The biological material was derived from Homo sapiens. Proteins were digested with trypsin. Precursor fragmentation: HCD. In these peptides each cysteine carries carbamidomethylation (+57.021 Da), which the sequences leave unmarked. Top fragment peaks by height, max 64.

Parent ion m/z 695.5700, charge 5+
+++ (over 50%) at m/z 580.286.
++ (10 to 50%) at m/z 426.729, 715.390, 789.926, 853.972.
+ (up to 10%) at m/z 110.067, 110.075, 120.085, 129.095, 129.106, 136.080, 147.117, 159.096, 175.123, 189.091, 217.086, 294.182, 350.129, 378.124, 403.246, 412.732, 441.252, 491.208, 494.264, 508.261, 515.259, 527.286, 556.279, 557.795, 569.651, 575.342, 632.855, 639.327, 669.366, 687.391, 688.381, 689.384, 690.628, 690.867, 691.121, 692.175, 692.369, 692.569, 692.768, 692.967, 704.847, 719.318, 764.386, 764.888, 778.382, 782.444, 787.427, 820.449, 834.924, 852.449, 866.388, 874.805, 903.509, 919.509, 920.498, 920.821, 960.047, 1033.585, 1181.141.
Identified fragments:
575.342 y9(2+)
632.855 y10(2+) +D
789.926 y12(2+) +WQ
853.972 y13(2+) +K
569.651 y13(3+)
903.509 y14(2+) +V
960.047 y15(2+) +L
1033.585 y16(2+) +F
787.427 y18(3+) +YM
820.449 y19(3+) +V
874.805 y20(3+) +Y
920.498 y21(3+) +H
403.246 b3 +RFV
715.390 b6 +PSQ
852.449 b7 +H
426.729 b7(2+)
508.261 b8(2+) +Y
557.795 b9(2+) +V
639.327 b10(2+) +Y
704.847 b11(2+) +M
778.382 b12(2+) +F
834.924 b13(2+) +L
687.391 a6
692.175 p-NH3(5+)
Proposed peptide: RFVPSQHYVYMFLVKWQDLSEKVVYRR (99%)
Elemental formula: C164H245N43O39S | Calculated mass: 3472.8231 Da | Error: -2.7 ppm | Bond coverage: 13 of 26 | From protein: Neutrophil cytosol factor 1 (NCF1, P14598) | Location: 17-43 | Neutral mass: 3472.814 Da | Order taken from the database: R1-V3, P4-Q6, W16-Q17, L19-R27